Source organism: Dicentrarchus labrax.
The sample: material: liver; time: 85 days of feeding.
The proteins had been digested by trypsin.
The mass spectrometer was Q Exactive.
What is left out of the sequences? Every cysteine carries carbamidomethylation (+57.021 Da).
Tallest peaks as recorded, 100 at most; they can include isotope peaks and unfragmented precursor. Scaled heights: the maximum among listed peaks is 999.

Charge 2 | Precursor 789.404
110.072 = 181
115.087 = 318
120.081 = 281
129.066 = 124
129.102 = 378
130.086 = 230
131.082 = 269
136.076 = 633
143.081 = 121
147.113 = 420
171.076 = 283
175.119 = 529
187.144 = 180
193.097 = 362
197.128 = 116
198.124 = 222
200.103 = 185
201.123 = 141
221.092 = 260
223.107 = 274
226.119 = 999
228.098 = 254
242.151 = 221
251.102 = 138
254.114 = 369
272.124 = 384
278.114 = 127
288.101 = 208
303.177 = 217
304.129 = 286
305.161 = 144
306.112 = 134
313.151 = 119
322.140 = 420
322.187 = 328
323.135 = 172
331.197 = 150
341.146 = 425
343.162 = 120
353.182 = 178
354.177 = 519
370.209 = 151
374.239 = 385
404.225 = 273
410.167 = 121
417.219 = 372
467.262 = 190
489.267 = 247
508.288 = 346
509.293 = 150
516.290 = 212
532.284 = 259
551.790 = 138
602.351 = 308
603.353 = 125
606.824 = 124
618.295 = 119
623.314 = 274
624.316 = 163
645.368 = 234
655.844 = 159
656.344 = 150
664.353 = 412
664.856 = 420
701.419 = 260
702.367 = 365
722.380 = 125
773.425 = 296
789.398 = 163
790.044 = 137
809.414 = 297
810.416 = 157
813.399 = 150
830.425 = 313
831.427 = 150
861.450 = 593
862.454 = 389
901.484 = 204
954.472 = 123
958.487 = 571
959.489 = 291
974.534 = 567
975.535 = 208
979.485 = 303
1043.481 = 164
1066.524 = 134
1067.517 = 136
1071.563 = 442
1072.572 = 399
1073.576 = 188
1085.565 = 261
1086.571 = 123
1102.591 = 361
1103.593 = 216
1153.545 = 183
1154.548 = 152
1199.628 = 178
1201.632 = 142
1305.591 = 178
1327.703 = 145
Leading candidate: YSPQQLCVLDNIK
Estimated probability: 99%
Modifications: only the fixed ones
Elemental formula: C69H112N18O22S
Theoretical neutral mass: 1576.7919 Da
Intensity explained: 34%
Bond coverage: 9 of 12
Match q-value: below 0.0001
Precursor neutral mass: 1576.793 Da
Order not fixed by the main ion series: Y1-S2, P3-Q4, N11-I12
Fragment assignments:
129.102,y1-H2O
130.086,y1-NH3
136.076,imm Y
147.113,y1
223.107,a2
251.102,b2
313.151,int(SPQ)
343.162,int(LDN)
354.177,int(PQQ)
370.209,int(QQL)
374.239,y3
467.262,int(PQQL)
489.267,y4
602.351,y5
603.353,y5+i
606.824,y10-H2O^2
655.844,y11-NH3^2
656.344,y11-NH3^2+i
664.353,y11^2
664.856,y11^2+i
701.419,y6
789.398,prec^2
861.450,y7
862.454,y7+i
974.534,y8
975.535,y8+i
1085.565,y9-NH3
1086.571,y9-NH3+i
1102.591,y9
1103.593,y9+i
1327.703,y11